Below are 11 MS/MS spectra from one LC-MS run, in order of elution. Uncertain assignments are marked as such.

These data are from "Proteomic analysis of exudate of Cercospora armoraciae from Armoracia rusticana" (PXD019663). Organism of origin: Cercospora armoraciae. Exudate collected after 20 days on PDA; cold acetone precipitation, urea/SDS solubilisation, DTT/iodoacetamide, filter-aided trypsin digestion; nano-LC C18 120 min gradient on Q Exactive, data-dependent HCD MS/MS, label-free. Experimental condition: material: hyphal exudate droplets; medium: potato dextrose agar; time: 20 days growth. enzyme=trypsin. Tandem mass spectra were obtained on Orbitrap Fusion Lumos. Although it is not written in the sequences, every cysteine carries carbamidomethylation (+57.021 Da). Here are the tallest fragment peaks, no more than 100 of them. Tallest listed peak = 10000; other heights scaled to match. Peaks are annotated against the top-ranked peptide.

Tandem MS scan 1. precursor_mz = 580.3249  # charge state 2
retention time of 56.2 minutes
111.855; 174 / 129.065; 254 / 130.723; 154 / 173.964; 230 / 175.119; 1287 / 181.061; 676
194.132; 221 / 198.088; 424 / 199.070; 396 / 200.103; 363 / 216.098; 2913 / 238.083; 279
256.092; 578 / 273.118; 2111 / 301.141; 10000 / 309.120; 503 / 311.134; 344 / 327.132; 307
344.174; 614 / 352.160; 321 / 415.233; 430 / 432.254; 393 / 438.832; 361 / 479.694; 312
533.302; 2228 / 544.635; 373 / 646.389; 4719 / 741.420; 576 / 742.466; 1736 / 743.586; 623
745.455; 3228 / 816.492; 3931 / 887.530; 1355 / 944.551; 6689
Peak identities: 175.119 is y1 +R, 432.254 is y4 +ASV, 533.302 is y5 +T, 646.389 is y6 +I, 745.455 is y7 +V, 816.492 is y8 +A, 887.530 is y9 +A, 944.551 is y10 +G, 216.098 is b2 +SQ, 273.118 is b3 +G, 415.233 is y4-NH3, 198.088 is b2-H2O, 199.070 is b2-NH3, 256.092 is b3-NH3, 327.132 is b4-NH3, 129.065 is int(GA), 200.103 is int(GAA)
First choice: SQGAAVITASVR - 0.99

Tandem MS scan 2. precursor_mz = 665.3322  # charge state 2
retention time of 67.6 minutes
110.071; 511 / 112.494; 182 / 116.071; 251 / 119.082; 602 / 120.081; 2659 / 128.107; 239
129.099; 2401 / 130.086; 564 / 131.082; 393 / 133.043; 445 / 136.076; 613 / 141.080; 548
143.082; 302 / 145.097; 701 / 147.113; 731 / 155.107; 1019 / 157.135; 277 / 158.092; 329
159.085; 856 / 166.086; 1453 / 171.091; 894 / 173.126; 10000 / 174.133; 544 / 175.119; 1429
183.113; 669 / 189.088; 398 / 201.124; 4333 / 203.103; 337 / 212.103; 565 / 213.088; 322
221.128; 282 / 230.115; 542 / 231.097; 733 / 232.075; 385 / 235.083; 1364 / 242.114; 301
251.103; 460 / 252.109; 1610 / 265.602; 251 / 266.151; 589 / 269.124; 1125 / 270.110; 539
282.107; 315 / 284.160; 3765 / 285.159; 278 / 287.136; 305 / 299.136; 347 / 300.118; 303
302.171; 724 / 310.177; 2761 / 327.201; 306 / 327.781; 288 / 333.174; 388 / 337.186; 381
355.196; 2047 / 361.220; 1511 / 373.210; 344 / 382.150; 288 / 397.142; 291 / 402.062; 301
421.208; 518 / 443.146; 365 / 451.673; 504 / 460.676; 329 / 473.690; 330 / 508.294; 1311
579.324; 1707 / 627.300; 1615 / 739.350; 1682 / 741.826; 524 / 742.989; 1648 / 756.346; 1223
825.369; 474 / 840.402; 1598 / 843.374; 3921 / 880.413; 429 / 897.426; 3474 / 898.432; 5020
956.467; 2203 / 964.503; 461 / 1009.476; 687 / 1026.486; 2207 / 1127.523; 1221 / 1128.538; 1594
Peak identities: 175.119 is y1 +R, 361.220 is y3 +SV, 579.324 is y5 +AF, 739.350 is y6 +C, 840.402 is y7 +T, 897.426 is y8 +G, 201.124 is b2 +LS, 302.171 is b3 +T, 158.092 is y1-NH3, 183.113 is b2-H2O, 284.160 is b3-H2O, 269.124 is int(TQG-H2O), 287.136 is int(TQG), 120.081 is imm F, 133.043 is imm C(cam), 898.432 is y8 iso1
First choice: LSTQGTCAFSVR as its M+3 isotope - 0.98
Another precursor seems to contribute: SLTALSESTEYK/2 at m/z 664.83, with 147.113 is y1, 310.177 is y2, 373.210 is b4, 627.300 is y5, 756.346 is y6, 843.374 is y7, 1128.538 is y10

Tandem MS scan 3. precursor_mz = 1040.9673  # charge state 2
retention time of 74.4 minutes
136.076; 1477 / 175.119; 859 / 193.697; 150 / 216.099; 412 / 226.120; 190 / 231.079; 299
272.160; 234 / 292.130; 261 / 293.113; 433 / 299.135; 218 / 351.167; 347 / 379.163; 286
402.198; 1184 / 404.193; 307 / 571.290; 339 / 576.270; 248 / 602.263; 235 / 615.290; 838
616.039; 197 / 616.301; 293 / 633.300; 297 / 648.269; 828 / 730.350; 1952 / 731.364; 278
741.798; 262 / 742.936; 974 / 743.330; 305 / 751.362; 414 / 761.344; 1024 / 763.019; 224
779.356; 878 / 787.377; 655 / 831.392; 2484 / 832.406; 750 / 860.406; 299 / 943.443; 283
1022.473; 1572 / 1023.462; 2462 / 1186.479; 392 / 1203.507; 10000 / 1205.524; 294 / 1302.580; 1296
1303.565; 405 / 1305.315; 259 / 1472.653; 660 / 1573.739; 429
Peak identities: 175.119 is y1 +R, 404.193 is y4 +GGD, 576.270 is y6 +TA, 633.300 is y7 +G, 730.350 is y8 +P, 831.392 is y9 +T, 1203.507 is y12 +PCD, 602.263 is y12++, 1302.580 is y13 +V, 1472.653 is y15 +GL, 1573.739 is y16 +T, 787.377 is y16++, 216.099 is b3 +SGA, 379.163 is b4 +Y, 779.356 is b8, 615.290 is y7-H2O, 1186.479 is y12-NH3, 648.269 is b7-H2O, 761.344 is b8-H2O, 860.406 is b9-H2O, 351.167 is a4, 751.362 is a8, 272.160 is int(TGL), 292.130 is int(GAY), 293.113 is int(YQ[Deamidated]), 136.076 is imm Y
First choice: SGAYQ[Deamidated]TGLVPCDTPGTAGGDR - 0.90

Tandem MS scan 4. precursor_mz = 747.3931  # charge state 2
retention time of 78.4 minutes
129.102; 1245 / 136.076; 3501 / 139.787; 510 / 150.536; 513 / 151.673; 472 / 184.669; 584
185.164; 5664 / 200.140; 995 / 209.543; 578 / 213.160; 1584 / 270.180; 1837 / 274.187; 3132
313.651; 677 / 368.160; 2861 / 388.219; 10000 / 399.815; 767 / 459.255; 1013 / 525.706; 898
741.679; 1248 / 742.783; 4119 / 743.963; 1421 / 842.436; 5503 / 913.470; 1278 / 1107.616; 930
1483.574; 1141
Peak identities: 388.219 is y4, 459.255 is y5 +A, 842.436 is y9, 913.470 is y10 +A, 213.160 is b2 +IV, 270.180 is b3 +G, 129.102 is y1-H2O, 185.164 is a2, 368.160 is int(GFY), 136.076 is imm Y
First choice: IVGFYAPNTAAPGSK as its M+1 isotope - 0.90

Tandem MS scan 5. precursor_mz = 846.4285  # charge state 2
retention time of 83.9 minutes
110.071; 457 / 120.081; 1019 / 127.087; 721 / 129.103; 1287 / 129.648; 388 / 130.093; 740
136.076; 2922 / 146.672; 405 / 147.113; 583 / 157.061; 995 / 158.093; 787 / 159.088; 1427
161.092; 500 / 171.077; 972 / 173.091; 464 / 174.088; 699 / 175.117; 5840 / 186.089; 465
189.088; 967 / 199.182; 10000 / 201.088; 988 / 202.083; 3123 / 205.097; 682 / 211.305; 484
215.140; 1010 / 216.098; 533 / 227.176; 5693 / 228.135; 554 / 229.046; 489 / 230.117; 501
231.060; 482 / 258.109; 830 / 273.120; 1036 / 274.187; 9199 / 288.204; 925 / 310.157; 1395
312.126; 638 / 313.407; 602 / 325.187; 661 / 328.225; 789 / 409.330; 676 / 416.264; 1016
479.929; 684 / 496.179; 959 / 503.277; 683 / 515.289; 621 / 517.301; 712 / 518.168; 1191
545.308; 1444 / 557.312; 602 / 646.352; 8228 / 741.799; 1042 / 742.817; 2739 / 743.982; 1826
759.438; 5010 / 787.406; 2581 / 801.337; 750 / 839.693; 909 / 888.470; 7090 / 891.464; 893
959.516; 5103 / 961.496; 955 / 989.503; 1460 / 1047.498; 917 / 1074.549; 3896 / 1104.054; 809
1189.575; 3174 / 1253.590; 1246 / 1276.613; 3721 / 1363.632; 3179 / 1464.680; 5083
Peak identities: 175.117 is y1 +R, 288.204 is y2 +L, 416.264 is y3 +Q, 545.308 is y4 +E, 646.352 is y5 +T, 759.438 is y6 +I, 888.470 is y7 +E, 959.516 is y8 +A, 1074.549 is y9 +D, 1189.575 is y10 +D, 1276.613 is y11 +S, 1363.632 is y12 +S, 1464.680 is y13 +T, 227.176 is b2 +IL, 328.225 is b3 +T, 158.093 is y1-NH3, 199.182 is a2, 161.092 is int(TS-CO), 171.077 is int(TS-H2O), 173.091 is int(AE-CO), 189.088 is int(TS), 201.088 is int(AE), 215.140 is int(LT), 231.060 is int(DD), 258.109 is int(EQ)
First choice: ILTSSDDAEITEQLR as its M+1 isotope - 0.99

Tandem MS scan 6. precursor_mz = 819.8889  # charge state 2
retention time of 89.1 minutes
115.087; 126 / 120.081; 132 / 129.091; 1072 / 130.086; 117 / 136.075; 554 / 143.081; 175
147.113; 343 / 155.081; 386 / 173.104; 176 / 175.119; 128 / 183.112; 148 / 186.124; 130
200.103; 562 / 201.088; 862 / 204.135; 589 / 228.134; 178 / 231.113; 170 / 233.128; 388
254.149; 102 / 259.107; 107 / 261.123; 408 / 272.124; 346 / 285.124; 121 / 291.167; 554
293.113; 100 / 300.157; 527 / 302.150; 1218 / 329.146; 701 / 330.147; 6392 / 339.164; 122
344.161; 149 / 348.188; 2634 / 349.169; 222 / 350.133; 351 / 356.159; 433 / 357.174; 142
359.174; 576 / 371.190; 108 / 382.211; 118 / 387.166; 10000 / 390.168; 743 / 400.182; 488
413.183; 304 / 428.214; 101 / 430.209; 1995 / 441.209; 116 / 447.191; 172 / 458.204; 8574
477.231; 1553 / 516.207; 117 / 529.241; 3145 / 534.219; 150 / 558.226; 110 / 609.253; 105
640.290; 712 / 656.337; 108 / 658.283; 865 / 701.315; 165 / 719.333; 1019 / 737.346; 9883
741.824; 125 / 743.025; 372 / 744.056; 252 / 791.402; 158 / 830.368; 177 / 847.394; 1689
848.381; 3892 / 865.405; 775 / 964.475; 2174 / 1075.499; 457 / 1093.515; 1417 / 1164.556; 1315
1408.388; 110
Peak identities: 147.113 is y1 +K, 204.135 is y2 +G, 291.167 is y3 +S, 348.188 is y4 +G, 477.231 is y5 +E, 640.290 is y6 +Y, 737.346 is y7 +P, 865.405 is y8 +Q, 964.475 is y9 +V, 1093.515 is y10 +E, 1164.556 is y11 +A, 130.086 is y1-NH3, 186.124 is y2-H2O, 719.333 is y7-H2O, 847.394 is y8-H2O, 848.381 is y8-NH3, 1075.499 is y10-H2O, 259.107 is b2-NH3, 330.147 is b3-NH3, 387.166 is b4-NH3, 458.204 is b5-NH3, 529.241 is b6-NH3, 658.283 is b7-NH3, 115.087 is int(AA-CO), 143.081 is int(AA), 200.103 is int(AGA), 201.088 is int(AE), 228.134 is int(VQ), 233.128 is int(PY-CO), 261.123 is int(PY), 272.124 is int(AAE), 293.113 is int(YE), 300.157 is int(AEV), 329.146 is int(GAAE), 339.164 is int(EVQ-H2O), 350.133 is int(YEG), 357.174 is int(EVQ), 371.190 is int(AAEV), 390.168 is int(PYE), 428.214 is int(AEVQ), 447.191 is int(PYEG), 534.219 is int(PYEGS), 120.081 is imm F, 136.075 is imm Y
First choice: QFAGAAEVQPYEGSGK - 0.99

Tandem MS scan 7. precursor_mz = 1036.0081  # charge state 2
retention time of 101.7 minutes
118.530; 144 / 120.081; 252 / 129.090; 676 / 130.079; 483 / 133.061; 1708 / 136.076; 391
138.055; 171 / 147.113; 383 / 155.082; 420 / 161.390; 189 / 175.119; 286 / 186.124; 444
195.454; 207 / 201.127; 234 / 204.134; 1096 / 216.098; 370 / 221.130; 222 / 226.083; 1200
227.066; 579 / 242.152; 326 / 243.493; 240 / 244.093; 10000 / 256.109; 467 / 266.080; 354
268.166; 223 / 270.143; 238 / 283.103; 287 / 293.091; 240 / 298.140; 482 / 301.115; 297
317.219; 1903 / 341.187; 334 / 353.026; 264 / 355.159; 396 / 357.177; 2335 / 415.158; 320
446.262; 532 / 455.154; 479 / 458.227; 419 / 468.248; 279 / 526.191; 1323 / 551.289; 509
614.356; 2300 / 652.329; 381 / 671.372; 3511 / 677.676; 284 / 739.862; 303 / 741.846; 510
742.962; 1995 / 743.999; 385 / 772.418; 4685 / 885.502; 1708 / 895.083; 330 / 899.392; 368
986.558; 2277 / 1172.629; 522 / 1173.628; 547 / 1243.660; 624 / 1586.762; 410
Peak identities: 147.113 is y1 +K, 204.134 is y2 +G, 317.219 is y3 +L, 446.262 is y4 +E, 614.356 is y6 +PA, 671.372 is y7 +G, 772.418 is y8 +T, 885.502 is y9 +I, 986.558 is y10 +T, 1172.629 is y11 +W, 1243.660 is y12 +A, 1586.762 is y16, 244.093 is b2 +DQ, 357.177 is b3 +I, 899.392 is b9, 186.124 is y2-H2O, 226.083 is b2-H2O, 227.066 is b2-NH3, 216.098 is a2, 155.082 is int(GP), 242.152 is int(QI), 298.140 is int(PAE), 301.115 is int(QN[Deamidated]G), 355.159 is int(GPAE), 468.248 is int(PAELG), 1173.628 is y11 iso1
First choice: DQIQN[Deamidated]GGNAWTITGPAELGK - 0.80; or DQIQNGGN[Deamidated]AWTITGPAELGK - 0.10

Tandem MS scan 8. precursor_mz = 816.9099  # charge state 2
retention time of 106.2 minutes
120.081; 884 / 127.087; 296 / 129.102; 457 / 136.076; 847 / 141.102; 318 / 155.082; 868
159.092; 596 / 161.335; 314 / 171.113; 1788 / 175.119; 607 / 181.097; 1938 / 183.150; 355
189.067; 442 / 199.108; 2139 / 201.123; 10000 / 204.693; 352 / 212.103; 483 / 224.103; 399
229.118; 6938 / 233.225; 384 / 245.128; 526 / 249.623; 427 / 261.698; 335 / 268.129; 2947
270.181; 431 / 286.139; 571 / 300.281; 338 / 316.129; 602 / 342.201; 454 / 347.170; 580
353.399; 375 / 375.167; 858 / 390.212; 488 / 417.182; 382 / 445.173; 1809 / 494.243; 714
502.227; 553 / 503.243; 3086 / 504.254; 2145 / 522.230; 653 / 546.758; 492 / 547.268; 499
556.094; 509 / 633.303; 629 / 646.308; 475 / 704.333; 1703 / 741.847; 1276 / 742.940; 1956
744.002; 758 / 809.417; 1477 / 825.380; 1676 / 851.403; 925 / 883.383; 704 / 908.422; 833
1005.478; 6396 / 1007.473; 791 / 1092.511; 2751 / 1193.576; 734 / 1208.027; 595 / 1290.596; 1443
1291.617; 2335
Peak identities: 390.212 is y3 +WGK, 504.254 is y4 +N, 633.303 is y5 +E, 704.333 is y6 +A, 851.403 is y7 +F, 908.422 is y8 +G, 1005.478 is y9 +P, 503.243 is y9++, 1092.511 is y10 +S, 546.758 is y10++, 1290.596 is y12 +PT, 229.118 is b2 +DI, 342.201 is b3 +I, 129.102 is y1-H2O, 494.243 is y9-H2O++, 201.123 is a2, 127.087 is int(PG-CO), 155.082 is int(PG), 171.113 is int(PT-CO), 181.097 is int(PT-H2O), 199.108 is int(PT), 268.129 is int(PTS-H2O), 286.139 is int(PTS), 502.227 is int(PGFAE), 120.081 is imm F, 159.092 is imm W
First choice: DIIPTSPGFAENWGK as its M+1 isotope - 0.99

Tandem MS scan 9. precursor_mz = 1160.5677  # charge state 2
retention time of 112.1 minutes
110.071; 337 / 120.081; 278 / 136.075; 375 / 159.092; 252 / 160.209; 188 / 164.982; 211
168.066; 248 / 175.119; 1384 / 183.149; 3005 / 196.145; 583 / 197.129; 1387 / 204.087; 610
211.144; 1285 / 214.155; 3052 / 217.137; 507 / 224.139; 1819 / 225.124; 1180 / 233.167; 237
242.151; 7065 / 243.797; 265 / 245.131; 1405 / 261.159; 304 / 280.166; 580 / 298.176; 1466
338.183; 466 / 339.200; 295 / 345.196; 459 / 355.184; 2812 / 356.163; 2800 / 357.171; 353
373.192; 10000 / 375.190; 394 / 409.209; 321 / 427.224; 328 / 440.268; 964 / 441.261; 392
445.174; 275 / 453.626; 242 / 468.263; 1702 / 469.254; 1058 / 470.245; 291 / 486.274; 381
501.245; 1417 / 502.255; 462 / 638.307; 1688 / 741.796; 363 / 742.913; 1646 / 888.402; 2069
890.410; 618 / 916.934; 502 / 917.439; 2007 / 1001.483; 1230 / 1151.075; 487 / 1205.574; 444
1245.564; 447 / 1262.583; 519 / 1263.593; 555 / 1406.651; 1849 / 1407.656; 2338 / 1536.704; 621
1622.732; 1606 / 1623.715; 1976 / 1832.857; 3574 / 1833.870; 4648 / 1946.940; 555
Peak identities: 175.119 is y1 +R, 338.183 is y2 +Y, 501.245 is y3 +Y, 638.307 is y4 +H, 888.402 is y6 +SY, 1001.483 is y7 +I, 1205.574 is y9 +GF, 1262.583 is y10 +G, 1406.651 is y12 +GS, 1622.732 is y14 +SE, 1832.857 is y16 +PI, 916.934 is y16++, 242.151 is b2 +QL, 373.192 is b3 +M, 486.274 is b4 +L, 1245.564 is y10-NH3, 224.139 is b2-H2O, 225.124 is b2-NH3, 355.184 is b3-H2O, 356.163 is b3-NH3, 468.263 is b4-H2O, 469.254 is b4-NH3, 214.155 is a2, 345.196 is a3, 183.149 is int(LP-CO), 211.144 is int(LP), 217.137 is int(LM-CO), 233.167 is int(FI-CO), 245.131 is int(LM), 261.159 is int(FI), 280.166 is int(PIS-H2O), 298.176 is int(PIS), 110.071 is imm H, 120.081 is imm F, 136.075 is imm Y, 917.439 is y16++ iso1, 1263.593 is y10 iso1, 1407.656 is y12 iso1, 1833.870 is y16 iso1
First choice: QLMLPISEGSGGFISYHYYR as its M+2 isotope - 0.99

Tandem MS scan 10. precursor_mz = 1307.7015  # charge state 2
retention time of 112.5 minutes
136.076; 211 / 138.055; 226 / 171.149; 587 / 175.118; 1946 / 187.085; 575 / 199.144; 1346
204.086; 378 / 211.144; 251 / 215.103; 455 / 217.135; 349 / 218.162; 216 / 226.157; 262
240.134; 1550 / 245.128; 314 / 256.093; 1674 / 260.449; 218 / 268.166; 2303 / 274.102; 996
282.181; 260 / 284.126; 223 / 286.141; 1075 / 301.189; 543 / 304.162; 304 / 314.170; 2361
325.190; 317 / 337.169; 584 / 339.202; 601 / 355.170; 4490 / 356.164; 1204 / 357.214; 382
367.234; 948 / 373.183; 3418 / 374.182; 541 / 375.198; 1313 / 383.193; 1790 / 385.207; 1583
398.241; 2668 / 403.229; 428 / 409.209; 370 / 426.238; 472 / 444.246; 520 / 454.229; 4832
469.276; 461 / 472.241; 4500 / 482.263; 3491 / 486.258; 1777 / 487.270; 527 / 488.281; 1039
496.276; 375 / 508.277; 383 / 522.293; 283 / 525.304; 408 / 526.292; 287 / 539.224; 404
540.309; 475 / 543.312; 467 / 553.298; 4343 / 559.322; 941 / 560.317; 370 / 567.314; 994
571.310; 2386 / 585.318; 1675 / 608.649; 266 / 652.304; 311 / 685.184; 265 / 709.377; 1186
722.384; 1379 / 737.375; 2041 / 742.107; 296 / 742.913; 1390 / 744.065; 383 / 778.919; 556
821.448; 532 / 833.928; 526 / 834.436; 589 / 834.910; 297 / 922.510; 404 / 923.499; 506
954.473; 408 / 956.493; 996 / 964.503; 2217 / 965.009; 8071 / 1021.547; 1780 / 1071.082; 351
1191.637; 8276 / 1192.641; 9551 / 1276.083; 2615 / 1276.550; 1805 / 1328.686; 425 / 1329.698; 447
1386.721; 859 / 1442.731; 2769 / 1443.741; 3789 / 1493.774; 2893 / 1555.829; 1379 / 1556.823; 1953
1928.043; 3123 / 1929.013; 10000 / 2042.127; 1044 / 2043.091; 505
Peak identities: 175.118 is y1 +R, 304.162 is y2 +E, 375.198 is y3 +A, 488.281 is y4 +L, 559.322 is y5 +A, 722.384 is y6 +Y, 821.448 is y7 +V, 922.510 is y8 +T, 1191.637 is y11 +PTA, 1328.686 is y12 +H, 1442.731 is y14 +GG, 1555.829 is y15 +L, 1929.013 is y18 +PFQ[Deamidated], 965.009 is y18++, 1021.547 is y19++ +I, 1071.082 is y20++ +V, 199.144 is b2 +VV, 314.170 is b3 +D, 385.207 is b4 +A, 472.241 is b5 +S, 571.310 is b6 +V, 833.928 is y16-H2O++, 834.436 is y16-NH3++, 956.493 is y18-NH3++, 454.229 is b5-H2O, 553.298 is b6-H2O, 171.149 is a2, 357.214 is a4, 444.246 is a5, 543.312 is a6, 211.144 is int(IP), 215.103 is int(VD), 217.135 is int(PF-CO), 245.128 is int(PF), 256.093 is int(DAS-H2O), 274.102 is int(DAS), 286.141 is int(VDA), 136.076 is imm Y, 1192.641 is y11 iso1, 1329.698 is y12 iso1, 1443.741 is y14 iso1, 1556.823 is y15 iso1
First choice: VVDASVIPFQ[Deamidated]LGGHPTATVYALAER as its M+2 isotope - 0.65; or VVDASVIPFQLGGHPTATVYALAER as its M+3 isotope - 0.25
Either deamidation, or the instrument picked a heavier isotope.

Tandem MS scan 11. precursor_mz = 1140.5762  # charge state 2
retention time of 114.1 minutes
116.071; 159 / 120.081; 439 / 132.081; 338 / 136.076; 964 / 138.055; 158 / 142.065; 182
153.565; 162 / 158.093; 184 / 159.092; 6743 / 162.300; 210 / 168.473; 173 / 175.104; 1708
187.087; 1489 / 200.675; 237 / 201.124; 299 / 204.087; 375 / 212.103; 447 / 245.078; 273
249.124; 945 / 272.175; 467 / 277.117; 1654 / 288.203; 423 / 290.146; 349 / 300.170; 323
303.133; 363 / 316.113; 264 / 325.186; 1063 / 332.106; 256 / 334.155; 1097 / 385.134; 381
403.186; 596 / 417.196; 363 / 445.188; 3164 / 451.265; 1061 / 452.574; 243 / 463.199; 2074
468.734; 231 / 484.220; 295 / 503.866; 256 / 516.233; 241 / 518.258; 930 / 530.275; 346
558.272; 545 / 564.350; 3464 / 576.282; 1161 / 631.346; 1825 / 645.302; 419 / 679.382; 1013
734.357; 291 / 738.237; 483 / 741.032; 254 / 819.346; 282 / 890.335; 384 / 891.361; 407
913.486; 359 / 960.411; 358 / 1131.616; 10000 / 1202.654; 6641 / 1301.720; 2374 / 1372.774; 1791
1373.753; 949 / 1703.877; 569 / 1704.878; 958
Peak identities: 288.203 is y2 +LR, 451.265 is y3 +Y, 564.350 is y4 +L, 679.382 is y5 +D, 1131.616 is y9, 1202.654 is y10 +A, 1301.720 is y11 +V, 1372.774 is y12 +A, 1703.877 is y15 +SDE, 277.117 is b2 +EF, 463.199 is b3 +W, 576.282 is b4 +L, 158.093 is y1-NH3, 445.188 is b3-H2O, 558.272 is b4-H2O, 645.302 is b5-H2O, 960.411 is b8-H2O, 249.124 is a2, 201.124 is int(LS), 245.078 is int(DE), 272.175 is int(WL-CO), 300.170 is int(WL), 316.113 is int(DEA), 332.106 is int(SDE), 334.155 is int(FW), 120.081 is imm F, 136.076 is imm Y, 159.092 is imm W, 1704.878 is y15 iso1
First choice: EFWLSDEAVAPQNLDLYLR as its M+1 isotope - 0.99